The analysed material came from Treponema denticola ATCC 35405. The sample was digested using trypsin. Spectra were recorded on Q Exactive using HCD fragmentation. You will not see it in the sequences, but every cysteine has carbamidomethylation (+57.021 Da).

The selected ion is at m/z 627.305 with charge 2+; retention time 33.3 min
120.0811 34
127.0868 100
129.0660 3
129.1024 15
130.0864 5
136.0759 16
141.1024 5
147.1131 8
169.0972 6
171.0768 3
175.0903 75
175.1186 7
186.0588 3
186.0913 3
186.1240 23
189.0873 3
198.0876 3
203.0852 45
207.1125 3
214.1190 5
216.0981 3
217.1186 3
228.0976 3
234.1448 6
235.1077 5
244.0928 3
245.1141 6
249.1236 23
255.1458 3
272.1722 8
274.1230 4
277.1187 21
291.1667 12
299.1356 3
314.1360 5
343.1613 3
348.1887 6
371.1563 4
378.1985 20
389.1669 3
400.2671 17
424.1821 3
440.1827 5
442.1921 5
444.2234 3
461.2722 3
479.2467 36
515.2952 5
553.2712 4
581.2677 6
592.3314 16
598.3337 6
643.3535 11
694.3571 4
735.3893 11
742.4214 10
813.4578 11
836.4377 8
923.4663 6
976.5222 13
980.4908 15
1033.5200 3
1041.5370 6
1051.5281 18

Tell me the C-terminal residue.
Lysine, symbol K.

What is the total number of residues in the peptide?
Its length is 13 residues.

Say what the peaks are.
129.1024 → y1-H2O
130.0864 → y1-NH3
147.1131 → y1
175.0903 → a2
198.0876 → internal-AGS-H2O
203.0852 → b2
216.0981 → internal-AGS
217.1186 → y2-NH3
234.1448 → y2
274.1230 → b3
291.1667 → y3
378.1985 → y4
389.1669 → internal-GSTE[+14.0157]
479.2467 → y5
592.3314 → y6
735.3893 → y7
836.4377 → y8
923.4663 → y9
980.4908 → y10
1033.5200 → y11-H2O
1051.5281 → y11

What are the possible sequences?
AMAGSTE[+14.0157]ITSGSK
Confidence: 90%